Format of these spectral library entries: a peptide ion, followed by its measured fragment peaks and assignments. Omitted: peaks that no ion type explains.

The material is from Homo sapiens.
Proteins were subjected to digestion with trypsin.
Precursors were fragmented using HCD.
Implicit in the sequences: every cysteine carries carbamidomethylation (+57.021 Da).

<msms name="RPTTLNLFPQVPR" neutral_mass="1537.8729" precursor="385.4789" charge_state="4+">
<productMz>112.088 120.082 136.591 157.110 158.094 175.121 198.126 200.141 226.121 228.136 237.136 254.163 255.146 272.174 290.169 298.682 325.190 327.217 329.185 337.201 341.221 342.196 354.216 355.212 371.244 372.216 373.189 375.206 398.742 428.266 438.250 456.261 481.293 482.277 499.304 541.351 569.346 579.332 596.357 655.393 665.380 683.390 726.405 743.427 768.480 778.461 796.476 856.510 915.549 926.520 943.545 970.551</productMz>
<I>3 60 3 4 3 26 5 29 25 25 2 27 13 71 8 29 8 1 2 13 5 3 2 10 27 4 2 14 4 17 33 61 3 15 19 5 11 5 100 2 4 27 1 28 8 2 17 4 7 4 17 1</I>
<label>"immonium R-NH3" "immonium F" "y2^2" "y1-H2O" "y1-NH3" "y1" "internal-PQ-CO" "internal-LN-CO" "internal-PQ" "internal-LN" "b2-NH3" "b2" "y2-NH3" "y2" "y5-NH3^2" "y5^2" "internal-PQV" "a3" "internal-TLN" "b3-H2O" "internal-LNL" "b6^2" "y3-NH3" "b3" "y3" "y6^2" "internal-FPQ" "internal-NLF" "b7^2" "a4" "b4-H2O" "b4" "y4-H2O" "y4-NH3" "y4" "a5" "b5" "y5-NH3" "y5" "a6" "b6-H2O" "b6" "y6-NH3" "y6" "a7" "b7-H2O" "b7" "y7" "a8" "b8-NH3" "b8" "y8"</label>
</msms>
Conf.: 99%